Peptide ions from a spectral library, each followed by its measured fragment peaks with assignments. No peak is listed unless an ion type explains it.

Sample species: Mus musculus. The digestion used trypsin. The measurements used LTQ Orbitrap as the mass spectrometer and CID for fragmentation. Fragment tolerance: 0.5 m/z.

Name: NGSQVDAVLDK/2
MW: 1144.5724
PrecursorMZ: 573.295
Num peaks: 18
370.3 2 b4-NH3
375.3 5 y3
376.3 1 y3 isotope
469.3 3 b5-NH3
474.4 3 y4
486.5 3 b5
545.4 6 y5
546.6 1 y5 isotope
564.4 100 parent-H2O++
660.4 14 y6
661.5 4 y6 isotope
754.5 6 b8-NH3
759.5 10 y7
760.5 5 y7 isotope
771.5 3 b8
772.5 1 b8 isotope
887.5 9 y8
888.7 4 y8 isotope
How sure: firm

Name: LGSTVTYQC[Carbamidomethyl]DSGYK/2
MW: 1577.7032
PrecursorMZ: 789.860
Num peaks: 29
367.4 2 y3
430.3 4 a5
440.3 9 b5-H2O
454.2 7 y4
455.3 2 y4 isotope
458.3 8 b5
541.4 5 b6-H2O
542.4 2 b6-H2O isotope
559.5 3 b6
569.2 6 y5
729.4 19 y6
730.3 6 y6 isotope
781.0 28 parent-H2O++
839.4 2 y7-H2O
840.4 4 y7-NH3
841.6 2 y7-NH3 isotope
850.4 4 b8
857.4 31 y7
858.4 9 y7 isotope
1020.5 32 y8
1021.5 13 y8 isotope
1121.5 100 y9
1122.5 34 y9 isotope
1125.5 8 b10
1220.5 13 y10
1221.6 5 y10 isotope
1321.6 4 y11
1414.7 3 b13-H2O
1432.6 2 b13
How sure: firm

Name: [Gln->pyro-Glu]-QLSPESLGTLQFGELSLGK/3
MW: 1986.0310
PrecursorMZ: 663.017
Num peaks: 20
312.2 10 b3
317.4 3 y3
404.4 9 y4
538.3 5 b5
597.3 9 y11++
625.6 30 y12++
703.5 26 y7
704.6 11 y7 isotope
720.4 16 b7-H2O
721.6 5 b7-H2O isotope
725.8 13 y14++
738.6 5 b7
829.8 10 y16-H2O++
838.8 100 y16++
850.6 20 y8
851.6 11 y8 isotope
896.6 3 b9
978.7 10 y9
979.8 3 y9 isotope
1009.7 3 b10
How sure: firm